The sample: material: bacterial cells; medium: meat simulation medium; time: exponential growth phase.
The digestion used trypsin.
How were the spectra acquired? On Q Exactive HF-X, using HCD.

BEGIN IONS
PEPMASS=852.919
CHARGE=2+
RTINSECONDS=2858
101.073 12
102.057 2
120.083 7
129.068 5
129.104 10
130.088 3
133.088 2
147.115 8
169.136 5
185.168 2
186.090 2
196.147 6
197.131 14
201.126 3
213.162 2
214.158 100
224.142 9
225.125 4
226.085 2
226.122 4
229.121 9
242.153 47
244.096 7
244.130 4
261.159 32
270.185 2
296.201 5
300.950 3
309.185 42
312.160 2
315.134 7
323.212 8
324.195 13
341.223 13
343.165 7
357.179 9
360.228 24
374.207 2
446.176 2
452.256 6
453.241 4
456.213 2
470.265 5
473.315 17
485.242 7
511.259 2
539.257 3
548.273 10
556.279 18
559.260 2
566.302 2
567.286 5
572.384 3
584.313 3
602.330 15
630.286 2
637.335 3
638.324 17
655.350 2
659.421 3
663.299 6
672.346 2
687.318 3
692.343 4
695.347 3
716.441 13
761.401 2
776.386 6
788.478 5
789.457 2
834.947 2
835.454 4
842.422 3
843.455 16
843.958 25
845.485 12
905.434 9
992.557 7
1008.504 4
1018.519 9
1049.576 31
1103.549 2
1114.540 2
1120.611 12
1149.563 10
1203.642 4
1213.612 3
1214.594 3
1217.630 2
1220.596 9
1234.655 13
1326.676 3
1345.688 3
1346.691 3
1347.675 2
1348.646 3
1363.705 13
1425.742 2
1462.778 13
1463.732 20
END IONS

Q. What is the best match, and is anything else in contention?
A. (+57.02)-AIDQAMIELDGTENK (confidence 85%) or other (confidence 15%)

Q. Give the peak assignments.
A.
101.07	a1
102.06	immonium E
129.07	b1
129.10	y1-H2O
130.09	y1-NH3
147.12	y1
214.16	a2
224.14	b2-H2O
242.15	b2
244.13	y2-NH3
261.16	y2
315.13	internal-DQA
357.18	b3
446.18	internal-DQAM
485.24	b4
539.26	b5-NH3
548.27	y5
556.28	b5
663.30	y6
687.32	b6
776.39	y7
905.43	y8
1018.52	y9
1149.56	y10
1214.59	b11
1220.60	y11
1348.65	y12